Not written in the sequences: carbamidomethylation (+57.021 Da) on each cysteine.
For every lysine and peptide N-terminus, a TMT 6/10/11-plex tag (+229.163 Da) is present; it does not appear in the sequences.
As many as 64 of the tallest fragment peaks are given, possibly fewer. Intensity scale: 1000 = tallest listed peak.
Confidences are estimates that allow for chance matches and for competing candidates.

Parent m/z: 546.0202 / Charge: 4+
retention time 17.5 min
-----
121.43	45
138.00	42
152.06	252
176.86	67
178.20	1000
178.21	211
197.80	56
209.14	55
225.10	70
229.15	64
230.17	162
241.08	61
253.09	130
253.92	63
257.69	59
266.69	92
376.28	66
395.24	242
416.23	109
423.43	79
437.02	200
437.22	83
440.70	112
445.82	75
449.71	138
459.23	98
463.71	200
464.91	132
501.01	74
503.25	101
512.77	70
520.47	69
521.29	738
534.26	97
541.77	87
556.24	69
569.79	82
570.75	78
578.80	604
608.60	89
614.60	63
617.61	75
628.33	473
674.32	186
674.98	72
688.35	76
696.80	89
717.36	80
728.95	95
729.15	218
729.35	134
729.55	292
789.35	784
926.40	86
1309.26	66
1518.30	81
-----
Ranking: {"GEEEDHVDHDQERK": "confident, 99%"}
PTMs: only the fixed ones
Molecular formula: C84[13C]8H143N25[15N]2O34
Theoretical neutral mass: 2180.0500 Da
Bond coverage: 9 of 13
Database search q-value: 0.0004
Observed mass: 2180.052 Da
Peak identities: b5 789.35; y6^2 521.29; y7^2 578.80; y8^2 628.33; y4^2 395.24; b6^2 463.71; b4 674.32; tag ion 230.17; y9^3 464.91; DH internal 253.09; b2 416.23; y10^3 503.25; y2^2 266.69; b10^2 696.80; precursor-NH3^4 541.77; b6 926.40; y7-H2O^2 569.79; b8^2 570.75; y9-NH3^2 688.35; DH-CO internal 225.10; y6-NH3^2 512.77; y1 376.28

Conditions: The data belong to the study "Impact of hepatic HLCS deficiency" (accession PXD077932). The sample was prepared from Mus musculus. Recorded for this sample: run type: fraction series; material: liver; genotype: Hlcs floxed; time: 24 h fasted; tmt mix: eGFP-injected control and iCre-injected Hlcs liver knockout; fraction: 20. Protease: trypsin. The fragmentation method was HCD, and the measurements were made on Orbitrap Fusion Lumos.